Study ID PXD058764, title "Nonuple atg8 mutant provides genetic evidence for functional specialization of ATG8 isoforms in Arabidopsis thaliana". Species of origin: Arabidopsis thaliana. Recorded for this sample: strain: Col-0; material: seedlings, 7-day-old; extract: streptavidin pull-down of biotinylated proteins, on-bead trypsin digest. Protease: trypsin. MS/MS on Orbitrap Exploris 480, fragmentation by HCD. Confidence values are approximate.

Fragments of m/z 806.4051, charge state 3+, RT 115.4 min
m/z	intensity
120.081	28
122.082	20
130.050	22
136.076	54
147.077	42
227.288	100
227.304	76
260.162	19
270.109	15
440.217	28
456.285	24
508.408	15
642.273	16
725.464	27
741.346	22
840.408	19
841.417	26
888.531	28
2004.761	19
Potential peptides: {"DPLNDSVVPDGYQEYLRPVLQ": "highly likely, 90%"}
Chemical formula: C108H165N27O36
Calculated monoisotopic mass: 2416.1911 Da
Error: +1.0 ppm
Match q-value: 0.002
Species: Arabidopsis thaliana
Termini: one end was not made by the enzyme
Stretches of unproven order: D1-N4, D5-S6, P9-E14, L16-R17, P18-V19
Marked peaks: [(130.050, "y1-NH3"), (136.076, "immonium Y"), (147.077, "y1"), (260.162, "y2"), (270.109, "internal-PDG"), (440.217, "b4"), (456.285, "y4"), (642.273, "b6"), (725.464, "y6"), (741.346, "b7"), (840.408, "b8"), (888.531, "y7")]